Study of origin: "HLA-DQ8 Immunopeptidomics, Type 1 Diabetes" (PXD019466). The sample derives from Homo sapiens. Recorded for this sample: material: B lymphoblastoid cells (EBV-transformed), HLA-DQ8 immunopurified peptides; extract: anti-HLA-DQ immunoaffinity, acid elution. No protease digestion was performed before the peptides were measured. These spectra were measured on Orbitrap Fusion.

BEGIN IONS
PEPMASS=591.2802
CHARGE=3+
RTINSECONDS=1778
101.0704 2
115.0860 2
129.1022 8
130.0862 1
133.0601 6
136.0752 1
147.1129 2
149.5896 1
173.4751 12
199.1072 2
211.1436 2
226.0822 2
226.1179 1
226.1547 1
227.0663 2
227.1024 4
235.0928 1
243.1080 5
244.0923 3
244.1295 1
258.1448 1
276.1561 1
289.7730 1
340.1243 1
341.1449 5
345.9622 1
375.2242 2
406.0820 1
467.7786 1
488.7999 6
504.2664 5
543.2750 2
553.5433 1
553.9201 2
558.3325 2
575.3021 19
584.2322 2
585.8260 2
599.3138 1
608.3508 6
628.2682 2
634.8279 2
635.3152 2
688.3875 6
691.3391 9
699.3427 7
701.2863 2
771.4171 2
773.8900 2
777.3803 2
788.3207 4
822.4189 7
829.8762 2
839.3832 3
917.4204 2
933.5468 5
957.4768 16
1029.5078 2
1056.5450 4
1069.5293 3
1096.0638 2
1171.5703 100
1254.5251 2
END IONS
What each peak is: 133.0601 [y1 +N] | 608.3508 [b6] | 771.4171 [b7 +Y] | 957.4768 [b9 +AD] | 1056.5450 [b10 +V] | 1171.5703 [b11 +D] | 634.8279 [b12++ +P] | 699.3427 [b13++ +E] | 243.1080 [y2-H2O] | 244.0923 [y2-NH3] | 584.2322 [y5-NH3] | 115.0860 [a2] | 199.1072 [internal PE-CO] | 227.1024 [internal PE] | 341.1449 [internal PEN] | 101.0704 [Imm-Q] | 136.0752 [Imm-Y]
Best match: AALKSHYADVDPENQN - 99%
PTMs: none | Elemental formula: C75H114N22O28 | Monoisotopic mass: 1770.8173 Da | Mass error: +0.8 ppm | Explained intensity: 54% | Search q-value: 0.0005 | Protein: Sodium-coupled neutral amino acid symporter 2 (SLC38A2, Q96QD8) | Residues: 35-50 | Organism: Homo sapiens | Order not fixed by the main ion series: A1-H6, A8-D9, N14-Q15